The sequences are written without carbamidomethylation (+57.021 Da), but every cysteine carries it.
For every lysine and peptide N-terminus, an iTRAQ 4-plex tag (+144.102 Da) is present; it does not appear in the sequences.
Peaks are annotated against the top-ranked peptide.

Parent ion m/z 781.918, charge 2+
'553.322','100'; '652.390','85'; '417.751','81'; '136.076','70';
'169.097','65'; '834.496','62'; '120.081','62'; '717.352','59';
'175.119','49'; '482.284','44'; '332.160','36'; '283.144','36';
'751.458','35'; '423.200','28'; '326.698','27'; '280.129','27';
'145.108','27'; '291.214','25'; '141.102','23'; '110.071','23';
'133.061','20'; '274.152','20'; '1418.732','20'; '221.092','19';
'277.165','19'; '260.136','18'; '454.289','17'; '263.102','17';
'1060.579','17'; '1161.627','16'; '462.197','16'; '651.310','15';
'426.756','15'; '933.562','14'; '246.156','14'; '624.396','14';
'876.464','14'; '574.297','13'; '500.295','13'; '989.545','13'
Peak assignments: y1 (175.119), y7 (876.464), y8 (989.545), y9 (1060.579), y10 (1161.627), b1 (274.152), b4 (574.297), a1 (246.156), tag ion (145.108)
Matches: {"EQTALCVSILER": "high, 90%"}
PTMs: only the fixed ones; Matched intensity: 14%; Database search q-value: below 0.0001; Species: Mus musculus; Precursor neutral mass: 1561.821 Da

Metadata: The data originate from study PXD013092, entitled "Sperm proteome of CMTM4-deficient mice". Sample origin: Mus musculus. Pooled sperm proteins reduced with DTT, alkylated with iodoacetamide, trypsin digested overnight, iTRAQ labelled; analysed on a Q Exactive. The sample: material: sperm; itraq mix: Cmtm4 knockout and wild type. Peptides were generated by digestion with trypsin. The measurements were made on Q Exactive.